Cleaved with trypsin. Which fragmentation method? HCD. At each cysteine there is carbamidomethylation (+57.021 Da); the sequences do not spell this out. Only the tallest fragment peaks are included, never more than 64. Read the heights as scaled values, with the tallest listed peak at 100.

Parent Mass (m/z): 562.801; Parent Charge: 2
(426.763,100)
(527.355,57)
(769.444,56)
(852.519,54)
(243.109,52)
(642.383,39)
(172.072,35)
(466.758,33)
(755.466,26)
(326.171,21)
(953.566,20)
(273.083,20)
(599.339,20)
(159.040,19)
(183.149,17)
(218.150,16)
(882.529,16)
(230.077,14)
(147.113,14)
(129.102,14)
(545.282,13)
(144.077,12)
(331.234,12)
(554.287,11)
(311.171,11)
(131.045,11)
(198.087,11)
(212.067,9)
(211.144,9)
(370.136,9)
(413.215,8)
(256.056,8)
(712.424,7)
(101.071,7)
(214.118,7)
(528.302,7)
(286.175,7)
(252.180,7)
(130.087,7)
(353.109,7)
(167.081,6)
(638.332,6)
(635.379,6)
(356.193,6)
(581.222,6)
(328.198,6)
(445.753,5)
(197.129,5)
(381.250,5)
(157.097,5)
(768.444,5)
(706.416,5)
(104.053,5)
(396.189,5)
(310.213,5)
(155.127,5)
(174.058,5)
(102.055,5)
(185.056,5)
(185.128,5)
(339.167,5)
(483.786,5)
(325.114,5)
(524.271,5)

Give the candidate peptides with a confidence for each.
- [Carbamyl]-DNPLDPVLAK, 99%

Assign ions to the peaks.
129.10 = y1-18, 130.09 = y1-17, 131.05 = a1, 147.11 = y1, 159.04 = b1, 183.15 = internal PL-28, 185.13 = internal LA, 197.13 = internal PV, 211.14 = internal PL, 218.15 = y2, 256.06 = b2-17, 273.08 = b2, 310.21 = internal PVL, 326.17 = internal PLD, 331.23 = y3, 353.11 = b3-17, 370.14 = b3, 381.25 = internal PVLA, 426.76 = y8^2+, 483.79 = y9^2+, 527.36 = y5, 554.29 = parent-17^2+, 581.22 = b5-17, 635.38 = internal PLDPVL, 642.38 = y6, 755.47 = y7, 852.52 = y8